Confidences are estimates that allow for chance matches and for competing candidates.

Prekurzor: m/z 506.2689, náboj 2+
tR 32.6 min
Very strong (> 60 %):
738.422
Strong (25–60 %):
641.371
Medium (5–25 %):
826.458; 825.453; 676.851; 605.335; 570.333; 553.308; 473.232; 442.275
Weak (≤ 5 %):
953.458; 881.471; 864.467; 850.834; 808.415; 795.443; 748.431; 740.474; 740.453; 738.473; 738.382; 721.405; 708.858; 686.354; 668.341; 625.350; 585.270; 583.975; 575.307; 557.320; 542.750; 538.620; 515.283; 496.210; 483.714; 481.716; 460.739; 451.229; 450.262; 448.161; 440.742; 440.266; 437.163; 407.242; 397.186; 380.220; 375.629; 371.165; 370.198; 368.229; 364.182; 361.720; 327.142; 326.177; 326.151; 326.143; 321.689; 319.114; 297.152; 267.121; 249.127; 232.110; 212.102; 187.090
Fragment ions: 297.152 = int(PAQ), 368.229 = y3-NH3, 371.165 = b3, 442.275 = y4, 451.229 = int(PAQGP), 553.308 = y5-NH3, 570.333 = y5, 641.371 = y6, 738.422 = y7, 825.453 = y8, 826.458 = y8+i
Likeliest peptide: WSPAQGPIR [almost certain, 99%]
Modified residues: none
Molecular formula: C46H70N14O12
Precursor error: -6.4 ppm
Cleavages seen: 5 of 8
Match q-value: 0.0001
Neutral mass: 1010.523 Da

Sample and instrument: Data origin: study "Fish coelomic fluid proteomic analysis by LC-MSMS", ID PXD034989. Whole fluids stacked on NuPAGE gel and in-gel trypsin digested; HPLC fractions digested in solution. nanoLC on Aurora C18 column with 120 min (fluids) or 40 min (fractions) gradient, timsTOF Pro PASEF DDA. Digested with trypsin. Analysis was carried out on timsTOF Pro.